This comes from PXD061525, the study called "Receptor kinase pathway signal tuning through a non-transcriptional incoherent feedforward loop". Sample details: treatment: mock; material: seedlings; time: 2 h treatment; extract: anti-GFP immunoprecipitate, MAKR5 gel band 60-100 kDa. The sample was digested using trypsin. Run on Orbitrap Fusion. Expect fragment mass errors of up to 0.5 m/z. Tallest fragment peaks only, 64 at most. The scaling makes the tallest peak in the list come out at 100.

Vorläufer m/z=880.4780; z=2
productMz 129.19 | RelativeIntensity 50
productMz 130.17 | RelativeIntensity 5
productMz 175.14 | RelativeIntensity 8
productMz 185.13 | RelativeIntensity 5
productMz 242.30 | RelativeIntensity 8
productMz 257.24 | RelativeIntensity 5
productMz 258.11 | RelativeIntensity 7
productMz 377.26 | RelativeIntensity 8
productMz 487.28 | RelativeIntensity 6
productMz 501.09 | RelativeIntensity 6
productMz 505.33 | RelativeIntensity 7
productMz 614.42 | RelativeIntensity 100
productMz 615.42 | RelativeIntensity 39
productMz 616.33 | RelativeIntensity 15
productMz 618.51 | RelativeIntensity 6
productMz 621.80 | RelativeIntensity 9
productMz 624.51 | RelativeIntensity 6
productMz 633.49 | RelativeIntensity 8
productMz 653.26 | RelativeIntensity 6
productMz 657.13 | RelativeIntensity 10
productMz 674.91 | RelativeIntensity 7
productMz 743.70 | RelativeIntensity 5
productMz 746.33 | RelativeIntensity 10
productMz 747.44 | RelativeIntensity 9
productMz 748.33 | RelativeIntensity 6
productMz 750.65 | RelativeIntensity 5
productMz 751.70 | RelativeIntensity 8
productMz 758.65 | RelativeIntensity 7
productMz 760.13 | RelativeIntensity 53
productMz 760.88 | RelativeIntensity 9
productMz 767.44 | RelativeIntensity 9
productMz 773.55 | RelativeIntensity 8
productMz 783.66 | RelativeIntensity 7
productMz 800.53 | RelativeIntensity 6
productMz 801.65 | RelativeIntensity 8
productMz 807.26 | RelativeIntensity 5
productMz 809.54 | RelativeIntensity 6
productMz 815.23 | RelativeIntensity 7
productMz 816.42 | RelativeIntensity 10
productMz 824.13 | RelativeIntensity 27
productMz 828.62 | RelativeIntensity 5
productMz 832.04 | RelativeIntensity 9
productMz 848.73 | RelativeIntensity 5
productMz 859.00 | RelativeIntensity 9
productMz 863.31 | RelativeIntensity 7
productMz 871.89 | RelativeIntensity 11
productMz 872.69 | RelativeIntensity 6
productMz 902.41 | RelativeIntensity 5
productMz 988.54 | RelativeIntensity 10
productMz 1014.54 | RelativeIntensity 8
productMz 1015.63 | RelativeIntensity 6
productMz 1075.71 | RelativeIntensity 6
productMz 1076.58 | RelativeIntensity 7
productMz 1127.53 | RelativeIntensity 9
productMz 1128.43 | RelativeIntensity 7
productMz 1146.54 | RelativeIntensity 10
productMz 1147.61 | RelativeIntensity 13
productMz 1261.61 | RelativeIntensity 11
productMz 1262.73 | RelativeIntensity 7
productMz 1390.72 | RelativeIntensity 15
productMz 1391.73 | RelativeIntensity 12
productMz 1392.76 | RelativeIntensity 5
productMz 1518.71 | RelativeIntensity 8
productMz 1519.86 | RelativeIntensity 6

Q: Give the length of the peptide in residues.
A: The peptide is 15 residues long.

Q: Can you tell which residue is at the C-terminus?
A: Lysine, K.

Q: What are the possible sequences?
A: IKKEDASEIIQQTEK 99%

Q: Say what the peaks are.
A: 129.19 y(1)-H2O; 242.30 b(2); 258.11 y(2)-H2O; 377.26 y(3); 487.28 y(4)-H2O; 505.33 y(4); 614.42 b(5); 615.42 b(5) iso1; 633.49 y(5); 746.33 y(6); 760.13 y(13)++; 824.13 y(14)++; 988.54 y(8); 1014.54 b(9); 1015.63 b(9) iso1; 1075.71 y(9); 1127.53 b(10); 1146.54 y(10); 1261.61 y(11); 1262.73 y(11) iso1; 1390.72 y(12); 1391.73 y(12) iso1; 1518.71 y(13); 1519.86 y(13) iso1

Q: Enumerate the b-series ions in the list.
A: b2, b5, b9 and b10.

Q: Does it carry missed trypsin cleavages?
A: 2: after K2 and K3.

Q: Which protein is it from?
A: Serine--tRNA ligase, cytoplasmic (At5g27470, Q39230), residues 68 to 82; number of other genes with the same peptide: 1.

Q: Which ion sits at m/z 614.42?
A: m/z 614.42: b(5), the first 5 residues (IKKED), charge 1+.